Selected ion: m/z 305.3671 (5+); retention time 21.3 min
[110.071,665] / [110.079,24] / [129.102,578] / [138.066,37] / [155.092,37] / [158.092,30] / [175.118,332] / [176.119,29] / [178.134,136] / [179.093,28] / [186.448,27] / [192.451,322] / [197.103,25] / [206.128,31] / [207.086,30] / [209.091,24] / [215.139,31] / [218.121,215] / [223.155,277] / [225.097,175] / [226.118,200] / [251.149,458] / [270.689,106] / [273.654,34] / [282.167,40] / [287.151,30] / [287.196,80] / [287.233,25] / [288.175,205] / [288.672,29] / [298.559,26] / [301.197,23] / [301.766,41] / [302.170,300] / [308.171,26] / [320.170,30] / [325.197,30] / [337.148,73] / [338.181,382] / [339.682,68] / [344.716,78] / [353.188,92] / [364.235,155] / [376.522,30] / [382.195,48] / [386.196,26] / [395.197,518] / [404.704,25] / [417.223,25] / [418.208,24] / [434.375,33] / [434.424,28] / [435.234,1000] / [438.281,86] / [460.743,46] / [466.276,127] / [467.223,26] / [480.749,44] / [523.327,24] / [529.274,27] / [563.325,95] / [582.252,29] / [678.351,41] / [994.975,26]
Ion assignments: y1 +R 175.118, y2 +Y 338.181, y3 +P 435.234, y3++ 218.121, y4 +K 563.325, y4++ 282.167, y5 +D 678.351, y5++ 339.682, y7++ +LE 460.743, y8++ +H 529.274, y8+++ 353.188, y9+++ +S 382.195, b2 +HL 251.149, b4 +KS 466.276, b5++ +H 302.170, b8++ +LED 480.749, y1-NH3 158.092, y2-H2O 320.170, y3-H2O 417.223, y3-NH3 418.208, y4-NH3++ 273.654, y6-H2O++ 395.197, a2 223.155, a4 438.281, parent-H2O^5 301.766, int(SH-CO) 197.103, int(SH-H2O) 207.086, int(SH) 225.097, int(SHLE) 467.223, Imm-H 110.071
Candidate peptides:
- HLKSHLEDKPYR (0.99)
Modified residues: none | Formula: C68H107N21O19 | Error: -4.0 ppm | Protein match: Zinc finger protein 408 (ZNF408, Q9H9D4) | Residues: 597-608 | Protein's organism: Homo sapiens | Neutral mass: 1521.799 Da | Stretches of unproven order: H1-L2, L6-E7

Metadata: The biological source of the sample is Homo sapiens. Protein cleavage by trypsin. Dissociation method: HCD.